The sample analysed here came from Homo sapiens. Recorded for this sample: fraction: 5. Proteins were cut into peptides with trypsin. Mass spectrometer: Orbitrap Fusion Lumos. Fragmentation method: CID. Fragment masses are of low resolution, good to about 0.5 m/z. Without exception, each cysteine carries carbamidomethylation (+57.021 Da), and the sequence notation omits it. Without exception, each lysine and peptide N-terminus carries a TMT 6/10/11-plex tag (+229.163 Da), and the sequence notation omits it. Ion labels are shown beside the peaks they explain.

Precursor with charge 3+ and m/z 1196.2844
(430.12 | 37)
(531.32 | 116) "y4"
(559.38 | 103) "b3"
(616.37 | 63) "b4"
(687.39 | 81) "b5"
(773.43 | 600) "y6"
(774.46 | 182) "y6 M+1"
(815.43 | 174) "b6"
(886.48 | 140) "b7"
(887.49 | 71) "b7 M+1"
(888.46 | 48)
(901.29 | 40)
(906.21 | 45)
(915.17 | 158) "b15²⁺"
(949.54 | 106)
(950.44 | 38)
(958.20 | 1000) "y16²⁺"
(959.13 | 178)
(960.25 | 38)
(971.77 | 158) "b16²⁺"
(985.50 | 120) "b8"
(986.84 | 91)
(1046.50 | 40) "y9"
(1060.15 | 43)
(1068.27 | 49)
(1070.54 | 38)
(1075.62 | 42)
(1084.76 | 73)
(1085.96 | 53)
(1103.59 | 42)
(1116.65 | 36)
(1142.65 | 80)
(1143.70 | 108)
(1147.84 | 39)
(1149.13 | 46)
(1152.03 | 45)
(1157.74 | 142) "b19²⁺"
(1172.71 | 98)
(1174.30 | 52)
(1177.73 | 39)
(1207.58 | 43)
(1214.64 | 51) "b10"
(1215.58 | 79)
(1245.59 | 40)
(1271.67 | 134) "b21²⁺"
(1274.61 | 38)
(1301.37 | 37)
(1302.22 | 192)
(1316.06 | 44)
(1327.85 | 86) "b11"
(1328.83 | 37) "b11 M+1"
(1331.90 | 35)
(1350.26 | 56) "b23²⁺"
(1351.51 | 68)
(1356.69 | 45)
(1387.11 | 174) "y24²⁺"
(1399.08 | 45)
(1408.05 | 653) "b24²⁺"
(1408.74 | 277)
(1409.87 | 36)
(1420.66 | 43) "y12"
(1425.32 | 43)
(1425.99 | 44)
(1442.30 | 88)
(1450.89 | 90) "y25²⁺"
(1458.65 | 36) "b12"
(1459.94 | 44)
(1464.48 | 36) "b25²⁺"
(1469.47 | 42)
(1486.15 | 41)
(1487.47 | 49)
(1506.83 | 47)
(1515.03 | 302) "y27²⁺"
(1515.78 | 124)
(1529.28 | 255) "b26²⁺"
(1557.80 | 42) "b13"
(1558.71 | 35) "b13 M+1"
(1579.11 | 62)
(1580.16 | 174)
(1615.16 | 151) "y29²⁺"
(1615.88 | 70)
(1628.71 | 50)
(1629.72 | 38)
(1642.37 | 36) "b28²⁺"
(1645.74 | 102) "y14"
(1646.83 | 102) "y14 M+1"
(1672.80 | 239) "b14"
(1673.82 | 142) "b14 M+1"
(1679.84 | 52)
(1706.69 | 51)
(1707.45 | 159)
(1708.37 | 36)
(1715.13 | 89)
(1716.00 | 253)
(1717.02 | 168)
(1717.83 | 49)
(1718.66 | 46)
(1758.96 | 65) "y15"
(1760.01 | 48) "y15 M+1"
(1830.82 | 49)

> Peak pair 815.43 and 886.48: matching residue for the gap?
A difference of 71.05 is observed; it matches alanine (A), residue mass 71.04.

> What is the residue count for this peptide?
Residue count: 30.

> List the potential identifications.
* EAEGAQAVTQLMVDRLPQFVQSADLEVQER (very strong, 99%)

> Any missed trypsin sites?
Yes; the enzyme missed 1, after R15.

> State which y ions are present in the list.
y4, y6, y9, y12, y14, y15, y16, y24, y25, y27 and y29.